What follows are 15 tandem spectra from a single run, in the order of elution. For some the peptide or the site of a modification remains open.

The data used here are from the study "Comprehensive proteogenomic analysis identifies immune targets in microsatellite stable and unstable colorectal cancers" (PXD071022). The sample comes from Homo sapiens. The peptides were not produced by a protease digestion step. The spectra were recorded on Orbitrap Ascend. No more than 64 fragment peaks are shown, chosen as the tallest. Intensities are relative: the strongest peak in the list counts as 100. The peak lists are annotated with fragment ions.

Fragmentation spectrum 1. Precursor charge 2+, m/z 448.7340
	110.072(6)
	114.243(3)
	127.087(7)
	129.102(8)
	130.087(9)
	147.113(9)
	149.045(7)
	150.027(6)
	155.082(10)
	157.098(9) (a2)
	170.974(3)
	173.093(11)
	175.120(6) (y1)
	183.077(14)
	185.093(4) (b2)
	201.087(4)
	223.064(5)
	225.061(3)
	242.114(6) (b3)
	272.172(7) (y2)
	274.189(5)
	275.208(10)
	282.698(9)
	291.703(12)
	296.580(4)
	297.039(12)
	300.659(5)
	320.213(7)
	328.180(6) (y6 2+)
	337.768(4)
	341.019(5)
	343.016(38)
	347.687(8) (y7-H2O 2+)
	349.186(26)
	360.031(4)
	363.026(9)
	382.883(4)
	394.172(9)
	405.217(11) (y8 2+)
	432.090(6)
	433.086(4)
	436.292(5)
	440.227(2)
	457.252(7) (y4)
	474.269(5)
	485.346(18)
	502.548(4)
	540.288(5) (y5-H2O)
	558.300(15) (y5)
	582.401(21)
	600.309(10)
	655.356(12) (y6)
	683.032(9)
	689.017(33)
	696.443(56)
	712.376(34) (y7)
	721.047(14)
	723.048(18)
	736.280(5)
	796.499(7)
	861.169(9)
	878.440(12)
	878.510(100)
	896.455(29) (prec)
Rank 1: SPGPTGQPR
P(correct): 99%
Theoretical neutral mass: 895.4512 Da
Mass error: +2.5 ppm
Backbone bonds with an ion: 7 of 8
From protein: Solute carrier family 25 member 3 (SLC25A3, Q00325)

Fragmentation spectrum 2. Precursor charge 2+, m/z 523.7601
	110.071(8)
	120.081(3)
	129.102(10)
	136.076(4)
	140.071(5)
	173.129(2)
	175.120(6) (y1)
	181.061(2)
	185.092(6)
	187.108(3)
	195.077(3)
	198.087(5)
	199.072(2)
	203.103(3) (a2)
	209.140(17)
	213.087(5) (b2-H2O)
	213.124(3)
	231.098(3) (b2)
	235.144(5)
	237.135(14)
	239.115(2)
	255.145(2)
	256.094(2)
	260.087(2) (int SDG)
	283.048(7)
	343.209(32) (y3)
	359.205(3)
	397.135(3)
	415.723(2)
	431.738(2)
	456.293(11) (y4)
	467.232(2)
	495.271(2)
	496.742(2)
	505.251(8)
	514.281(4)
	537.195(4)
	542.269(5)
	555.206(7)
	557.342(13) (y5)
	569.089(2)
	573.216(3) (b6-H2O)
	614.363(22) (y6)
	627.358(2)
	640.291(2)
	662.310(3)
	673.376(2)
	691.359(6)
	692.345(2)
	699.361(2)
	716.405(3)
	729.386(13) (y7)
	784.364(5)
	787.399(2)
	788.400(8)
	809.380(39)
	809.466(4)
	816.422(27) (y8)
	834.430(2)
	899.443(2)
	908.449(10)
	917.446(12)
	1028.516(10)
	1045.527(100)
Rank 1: ETSDGTLPAR
P(correct): 99%
Theoretical neutral mass: 1045.5040 Da
Mass error: +1.6 ppm
Backbone bonds with an ion: 7 of 9
From protein: Phospholipid-transporting ATPase ABCA1 (ABCA1, O95477)

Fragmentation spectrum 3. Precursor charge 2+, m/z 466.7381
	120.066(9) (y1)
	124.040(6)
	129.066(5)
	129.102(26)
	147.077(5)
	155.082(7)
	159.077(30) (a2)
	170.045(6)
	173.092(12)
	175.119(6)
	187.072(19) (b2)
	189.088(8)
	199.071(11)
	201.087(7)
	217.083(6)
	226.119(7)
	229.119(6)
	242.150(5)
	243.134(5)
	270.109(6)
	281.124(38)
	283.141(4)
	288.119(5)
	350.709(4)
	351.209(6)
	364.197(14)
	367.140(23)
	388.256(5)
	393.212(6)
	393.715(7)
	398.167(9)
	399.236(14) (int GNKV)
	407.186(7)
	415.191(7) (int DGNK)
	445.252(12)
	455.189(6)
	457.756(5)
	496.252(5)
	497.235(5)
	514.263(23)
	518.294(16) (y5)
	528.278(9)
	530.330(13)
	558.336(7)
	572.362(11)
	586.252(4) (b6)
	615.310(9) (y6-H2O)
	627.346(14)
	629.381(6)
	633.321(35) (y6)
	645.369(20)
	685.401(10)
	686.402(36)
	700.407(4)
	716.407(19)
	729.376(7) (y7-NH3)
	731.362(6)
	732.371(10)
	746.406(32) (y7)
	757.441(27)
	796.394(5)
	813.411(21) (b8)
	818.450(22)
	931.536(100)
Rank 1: GEIDGNKVT
P(correct): 99%
Theoretical neutral mass: 931.4611 Da
Mass error: +0.6 ppm
Backbone bonds with an ion: 5 of 8
From protein: Nucleolin (NCL, P19338)

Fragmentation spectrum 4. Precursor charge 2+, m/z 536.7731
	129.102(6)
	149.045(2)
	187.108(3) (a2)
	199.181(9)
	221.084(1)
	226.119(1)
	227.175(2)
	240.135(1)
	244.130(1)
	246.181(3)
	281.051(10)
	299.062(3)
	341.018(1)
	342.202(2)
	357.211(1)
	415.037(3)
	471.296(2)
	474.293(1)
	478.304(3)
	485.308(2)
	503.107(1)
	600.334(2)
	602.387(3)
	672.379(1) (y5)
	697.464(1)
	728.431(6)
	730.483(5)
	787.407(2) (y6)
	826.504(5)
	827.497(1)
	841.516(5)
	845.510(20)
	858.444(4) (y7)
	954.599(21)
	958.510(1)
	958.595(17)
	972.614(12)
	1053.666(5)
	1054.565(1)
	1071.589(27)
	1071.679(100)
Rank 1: DVADQQQLR
P(correct): 80%
Likely also present: ILDKKVEKV (2+, m/z 536.34): b2 227.175, y2 246.181, b3 342.202, y4 474.293, y5 602.387, b6 697.464, y6 730.483, b7 826.504, y7 845.510, b8 954.599, y8 958.595

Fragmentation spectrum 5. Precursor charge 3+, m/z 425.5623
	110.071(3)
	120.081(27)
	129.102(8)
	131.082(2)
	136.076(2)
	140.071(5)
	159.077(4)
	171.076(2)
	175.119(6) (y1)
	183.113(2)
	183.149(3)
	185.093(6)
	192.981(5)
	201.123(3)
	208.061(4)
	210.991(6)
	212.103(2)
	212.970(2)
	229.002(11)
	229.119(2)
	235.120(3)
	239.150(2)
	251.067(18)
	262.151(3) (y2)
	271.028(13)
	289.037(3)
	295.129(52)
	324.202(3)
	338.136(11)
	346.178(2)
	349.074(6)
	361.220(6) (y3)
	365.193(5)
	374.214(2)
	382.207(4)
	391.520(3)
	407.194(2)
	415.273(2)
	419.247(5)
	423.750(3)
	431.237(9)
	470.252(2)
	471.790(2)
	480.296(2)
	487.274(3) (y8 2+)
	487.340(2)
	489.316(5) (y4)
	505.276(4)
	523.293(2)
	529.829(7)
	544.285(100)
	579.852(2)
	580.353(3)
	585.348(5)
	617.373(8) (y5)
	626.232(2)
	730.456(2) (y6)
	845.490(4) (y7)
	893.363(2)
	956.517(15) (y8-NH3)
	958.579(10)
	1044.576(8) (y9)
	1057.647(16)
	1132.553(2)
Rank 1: ETAQDIQKVSR
P(correct): 90%
Theoretical neutral mass: 1273.6626 Da
Mass error: +1.9 ppm
Backbone bonds with an ion: 9 of 10
From protein: Pleckstrin homology domain-containing family G member 1 (PLEKHG1, Q9ULL1)

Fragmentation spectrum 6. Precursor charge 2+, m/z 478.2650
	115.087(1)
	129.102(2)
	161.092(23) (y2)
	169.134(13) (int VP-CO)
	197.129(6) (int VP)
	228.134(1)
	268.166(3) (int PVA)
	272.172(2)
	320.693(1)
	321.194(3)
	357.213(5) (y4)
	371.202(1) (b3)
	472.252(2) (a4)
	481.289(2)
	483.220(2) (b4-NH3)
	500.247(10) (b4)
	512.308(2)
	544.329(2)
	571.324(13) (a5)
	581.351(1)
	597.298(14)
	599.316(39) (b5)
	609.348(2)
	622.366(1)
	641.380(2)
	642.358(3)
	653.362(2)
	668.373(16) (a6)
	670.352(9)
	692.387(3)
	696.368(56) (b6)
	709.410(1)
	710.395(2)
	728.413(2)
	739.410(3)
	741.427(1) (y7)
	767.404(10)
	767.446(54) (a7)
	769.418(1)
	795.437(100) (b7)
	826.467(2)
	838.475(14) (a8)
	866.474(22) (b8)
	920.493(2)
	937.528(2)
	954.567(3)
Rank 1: VDREVPVAA
P(correct): 99%
Theoretical neutral mass: 954.5134 Da
Mass error: +2.1 ppm
Backbone bonds with an ion: 7 of 8
From protein: Serine protease inhibitor Kazal-type 4 (SPINK4, O60575)

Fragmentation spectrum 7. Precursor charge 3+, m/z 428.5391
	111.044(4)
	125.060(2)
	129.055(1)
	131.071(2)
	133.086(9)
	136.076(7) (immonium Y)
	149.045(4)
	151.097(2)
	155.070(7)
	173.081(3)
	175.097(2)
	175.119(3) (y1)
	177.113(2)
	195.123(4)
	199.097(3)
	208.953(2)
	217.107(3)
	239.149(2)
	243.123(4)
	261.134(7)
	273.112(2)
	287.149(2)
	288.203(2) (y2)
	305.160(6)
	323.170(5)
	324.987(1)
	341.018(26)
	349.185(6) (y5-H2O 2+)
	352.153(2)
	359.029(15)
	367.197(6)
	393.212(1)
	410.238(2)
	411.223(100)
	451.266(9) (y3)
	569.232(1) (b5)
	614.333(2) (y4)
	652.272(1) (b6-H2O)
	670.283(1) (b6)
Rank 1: DTHTNTYYLR
P(correct): 90%
Theoretical neutral mass: 1282.5942 Da
Mass error: +1.0 ppm
Backbone bonds with an ion: 5 of 9
From protein: Solute carrier family 12 member 2 (SLC12A2, P55011)

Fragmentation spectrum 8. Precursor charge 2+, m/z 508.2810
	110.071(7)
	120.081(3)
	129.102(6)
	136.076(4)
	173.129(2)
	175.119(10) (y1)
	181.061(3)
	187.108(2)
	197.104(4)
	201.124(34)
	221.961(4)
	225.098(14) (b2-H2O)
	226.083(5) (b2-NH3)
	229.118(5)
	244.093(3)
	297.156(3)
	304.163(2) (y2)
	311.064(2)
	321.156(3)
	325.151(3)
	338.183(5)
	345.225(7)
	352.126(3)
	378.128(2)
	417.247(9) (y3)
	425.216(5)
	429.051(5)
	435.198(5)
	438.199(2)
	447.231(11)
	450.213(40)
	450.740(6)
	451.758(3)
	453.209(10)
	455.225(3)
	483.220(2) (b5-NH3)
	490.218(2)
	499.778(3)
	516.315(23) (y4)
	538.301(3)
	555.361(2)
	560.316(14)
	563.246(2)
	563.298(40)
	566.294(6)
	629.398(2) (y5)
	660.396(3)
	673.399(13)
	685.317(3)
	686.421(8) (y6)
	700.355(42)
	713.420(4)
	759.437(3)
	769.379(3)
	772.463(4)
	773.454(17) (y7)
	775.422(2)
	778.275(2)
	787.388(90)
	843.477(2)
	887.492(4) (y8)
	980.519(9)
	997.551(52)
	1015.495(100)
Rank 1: QNSGIVLER
P(correct): 90%
Theoretical neutral mass: 1014.5458 Da
Mass error: +1.6 ppm
Backbone bonds with an ion: 8 of 8
From protein: Transcription factor E4F1 (E4F1, Q66K89)
Likely also present: DISHIGSMR (2+, m/z 508.25): b2 229.118, y4 450.213, b4 453.209, y5 563.298, b5 566.294, y6 700.355, y7 787.388

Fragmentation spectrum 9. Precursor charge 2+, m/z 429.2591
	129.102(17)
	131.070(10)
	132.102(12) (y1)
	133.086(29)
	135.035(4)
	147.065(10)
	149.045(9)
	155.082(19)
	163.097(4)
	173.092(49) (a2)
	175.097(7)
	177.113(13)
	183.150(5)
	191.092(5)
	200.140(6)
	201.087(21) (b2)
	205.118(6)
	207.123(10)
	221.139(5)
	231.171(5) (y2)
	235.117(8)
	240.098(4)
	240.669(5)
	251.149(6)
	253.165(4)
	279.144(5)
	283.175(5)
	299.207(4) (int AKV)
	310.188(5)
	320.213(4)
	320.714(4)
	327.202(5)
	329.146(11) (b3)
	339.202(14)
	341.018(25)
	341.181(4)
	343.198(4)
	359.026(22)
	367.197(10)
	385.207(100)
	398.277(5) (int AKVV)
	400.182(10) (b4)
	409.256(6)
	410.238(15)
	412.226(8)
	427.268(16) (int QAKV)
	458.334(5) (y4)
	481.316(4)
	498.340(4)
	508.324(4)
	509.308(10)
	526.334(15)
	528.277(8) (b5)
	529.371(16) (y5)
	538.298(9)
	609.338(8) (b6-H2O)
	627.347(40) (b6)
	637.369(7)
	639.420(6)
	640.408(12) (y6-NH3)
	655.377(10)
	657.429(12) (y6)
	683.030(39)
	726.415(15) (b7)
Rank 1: AEQAKVVL
P(correct): 99%
Theoretical neutral mass: 856.5018 Da
Mass error: +2.1 ppm
Backbone bonds with an ion: 6 of 7
From protein: Protein C10 (C12orf57, Q99622)

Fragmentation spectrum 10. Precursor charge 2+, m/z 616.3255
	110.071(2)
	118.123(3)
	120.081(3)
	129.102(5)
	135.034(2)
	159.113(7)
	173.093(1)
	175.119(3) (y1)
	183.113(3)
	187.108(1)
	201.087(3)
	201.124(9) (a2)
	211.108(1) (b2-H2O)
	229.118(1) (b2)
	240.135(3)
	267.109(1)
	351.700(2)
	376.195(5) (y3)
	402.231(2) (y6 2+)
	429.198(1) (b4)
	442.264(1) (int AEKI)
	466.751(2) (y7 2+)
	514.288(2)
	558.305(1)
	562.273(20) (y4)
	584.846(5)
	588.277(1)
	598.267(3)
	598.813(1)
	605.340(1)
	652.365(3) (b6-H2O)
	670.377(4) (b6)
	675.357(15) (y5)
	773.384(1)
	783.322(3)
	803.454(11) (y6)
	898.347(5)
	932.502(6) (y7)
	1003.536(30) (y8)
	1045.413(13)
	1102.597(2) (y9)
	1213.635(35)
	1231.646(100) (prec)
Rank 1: EVAEKIWSNR
P(correct): 99%
Theoretical neutral mass: 1230.6357 Da
Mass error: +0.6 ppm
Backbone bonds with an ion: 8 of 9
From protein: Arf-GAP with Rho-GAP domain, ANK repeat and PH domain-containing protein 3 (ARAP3, Q8WWN8)

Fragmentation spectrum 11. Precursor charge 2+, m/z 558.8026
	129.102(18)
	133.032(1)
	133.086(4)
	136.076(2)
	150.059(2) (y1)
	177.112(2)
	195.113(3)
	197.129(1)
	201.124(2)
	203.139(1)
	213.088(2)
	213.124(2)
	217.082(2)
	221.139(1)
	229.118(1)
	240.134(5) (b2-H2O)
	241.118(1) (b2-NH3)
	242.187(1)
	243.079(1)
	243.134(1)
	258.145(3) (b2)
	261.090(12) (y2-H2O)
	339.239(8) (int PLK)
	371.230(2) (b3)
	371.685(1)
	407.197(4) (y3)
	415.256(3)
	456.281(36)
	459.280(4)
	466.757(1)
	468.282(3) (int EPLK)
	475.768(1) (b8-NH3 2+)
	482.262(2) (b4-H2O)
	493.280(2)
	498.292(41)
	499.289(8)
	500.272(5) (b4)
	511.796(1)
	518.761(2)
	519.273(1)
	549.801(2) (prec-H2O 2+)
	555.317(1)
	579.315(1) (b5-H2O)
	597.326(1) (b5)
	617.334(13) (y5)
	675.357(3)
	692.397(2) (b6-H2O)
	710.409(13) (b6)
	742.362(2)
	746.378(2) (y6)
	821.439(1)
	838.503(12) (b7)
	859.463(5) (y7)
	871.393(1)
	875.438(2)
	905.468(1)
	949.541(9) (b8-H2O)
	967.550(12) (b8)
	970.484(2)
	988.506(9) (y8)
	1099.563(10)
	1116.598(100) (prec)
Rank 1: KELEPLKEM
P(correct): 99%
Theoretical neutral mass: 1115.5896 Da
Mass error: +0.9 ppm
Backbone bonds with an ion: 8 of 8

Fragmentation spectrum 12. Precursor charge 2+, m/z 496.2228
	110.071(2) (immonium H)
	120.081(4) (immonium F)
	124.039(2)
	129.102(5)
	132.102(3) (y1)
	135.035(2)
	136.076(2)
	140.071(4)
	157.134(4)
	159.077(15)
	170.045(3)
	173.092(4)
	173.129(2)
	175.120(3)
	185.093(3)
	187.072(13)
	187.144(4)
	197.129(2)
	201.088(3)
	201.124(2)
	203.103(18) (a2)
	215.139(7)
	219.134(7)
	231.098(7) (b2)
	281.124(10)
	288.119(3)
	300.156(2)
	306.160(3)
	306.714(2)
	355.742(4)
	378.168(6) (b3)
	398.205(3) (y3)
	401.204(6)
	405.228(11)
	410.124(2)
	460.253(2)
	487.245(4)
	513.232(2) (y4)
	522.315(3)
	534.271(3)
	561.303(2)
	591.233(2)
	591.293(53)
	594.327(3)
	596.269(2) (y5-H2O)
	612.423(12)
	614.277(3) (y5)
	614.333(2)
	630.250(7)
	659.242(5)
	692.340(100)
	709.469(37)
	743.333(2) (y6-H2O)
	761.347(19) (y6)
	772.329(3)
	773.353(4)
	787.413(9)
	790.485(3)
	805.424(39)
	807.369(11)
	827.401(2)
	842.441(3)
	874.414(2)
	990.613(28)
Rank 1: TEFTDHEL
P(correct): 90%
Theoretical neutral mass: 990.4294 Da
Mass error: +1.6 ppm
Backbone bonds with an ion: 5 of 7
From protein: Hippocalcin-like protein 1 (HPCAL1, P37235)
Likely also present: GEITGEVRM (2+, m/z 496.25): b2 187.072, b3 300.156, y2 306.160, b4 401.204, y3 405.228, y4 534.271, y5 591.293, y6 692.340, y7 805.424, b8 842.441

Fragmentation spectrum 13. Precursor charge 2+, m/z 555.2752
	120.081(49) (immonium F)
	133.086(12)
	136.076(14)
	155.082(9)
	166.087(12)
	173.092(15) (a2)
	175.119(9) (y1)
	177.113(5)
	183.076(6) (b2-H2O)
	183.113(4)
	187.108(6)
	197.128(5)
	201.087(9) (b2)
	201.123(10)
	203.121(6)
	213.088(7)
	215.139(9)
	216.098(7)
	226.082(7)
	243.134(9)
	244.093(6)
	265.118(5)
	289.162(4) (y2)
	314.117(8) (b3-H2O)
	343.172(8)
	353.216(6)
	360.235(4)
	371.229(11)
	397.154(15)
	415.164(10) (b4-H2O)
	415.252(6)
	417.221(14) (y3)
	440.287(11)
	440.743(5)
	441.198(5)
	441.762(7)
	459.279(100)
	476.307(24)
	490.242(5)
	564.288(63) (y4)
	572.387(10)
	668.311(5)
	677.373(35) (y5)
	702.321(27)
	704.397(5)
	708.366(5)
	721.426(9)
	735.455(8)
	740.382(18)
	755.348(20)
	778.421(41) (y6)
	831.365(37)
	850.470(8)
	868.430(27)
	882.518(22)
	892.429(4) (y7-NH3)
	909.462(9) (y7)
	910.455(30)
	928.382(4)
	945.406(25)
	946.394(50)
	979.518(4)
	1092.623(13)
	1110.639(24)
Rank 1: EAMTIFQNR
P(correct): 99%
Theoretical neutral mass: 1108.5335 Da
Mass error: +2.1 ppm
Backbone bonds with an ion: 7 of 8
From protein: Centrosomal protein POC5 (POC5, Q8NA72)
Likely also present: GERFPDENF (2+, m/z 555.75): y1 166.087, b3 343.172, b4 490.242, b6 702.321, b7 831.365, b8 945.406

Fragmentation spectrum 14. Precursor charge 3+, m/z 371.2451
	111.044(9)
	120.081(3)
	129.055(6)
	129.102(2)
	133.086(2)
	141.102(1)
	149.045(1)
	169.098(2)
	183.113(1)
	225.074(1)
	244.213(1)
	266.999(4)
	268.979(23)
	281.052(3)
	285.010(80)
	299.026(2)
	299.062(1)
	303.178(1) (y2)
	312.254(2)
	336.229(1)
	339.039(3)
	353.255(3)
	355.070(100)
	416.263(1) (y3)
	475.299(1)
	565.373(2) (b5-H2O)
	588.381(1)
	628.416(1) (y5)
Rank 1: ELIKVLIQR
P(correct): 90%
Theoretical neutral mass: 1110.7125 Da
Mass error: +0.9 ppm
Backbone bonds with an ion: 3 of 8
From protein: DNA topoisomerase 2-alpha (TOP2A, P11388)

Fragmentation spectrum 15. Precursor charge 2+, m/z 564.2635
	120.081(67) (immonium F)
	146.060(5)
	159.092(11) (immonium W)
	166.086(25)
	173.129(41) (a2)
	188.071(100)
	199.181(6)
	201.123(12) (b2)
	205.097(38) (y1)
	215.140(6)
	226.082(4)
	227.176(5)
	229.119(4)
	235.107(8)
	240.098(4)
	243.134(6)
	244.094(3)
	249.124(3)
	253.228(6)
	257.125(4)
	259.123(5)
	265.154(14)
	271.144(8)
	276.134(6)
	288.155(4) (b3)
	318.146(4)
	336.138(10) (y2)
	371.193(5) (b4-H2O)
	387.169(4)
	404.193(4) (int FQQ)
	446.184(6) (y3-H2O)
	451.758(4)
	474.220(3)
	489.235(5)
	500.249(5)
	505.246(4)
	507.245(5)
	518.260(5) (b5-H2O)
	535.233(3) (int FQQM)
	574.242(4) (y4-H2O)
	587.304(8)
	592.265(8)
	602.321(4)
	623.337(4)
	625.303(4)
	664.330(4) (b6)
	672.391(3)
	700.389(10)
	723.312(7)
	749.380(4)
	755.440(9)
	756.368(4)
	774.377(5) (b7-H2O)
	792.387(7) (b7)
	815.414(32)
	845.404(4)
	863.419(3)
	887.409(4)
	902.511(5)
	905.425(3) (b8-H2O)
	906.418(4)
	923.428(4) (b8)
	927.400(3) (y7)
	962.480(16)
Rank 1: SLSTFQQMW
P(correct): 99%
Theoretical neutral mass: 1126.5117 Da
Mass error: +0.6 ppm
Backbone bonds with an ion: 5 of 8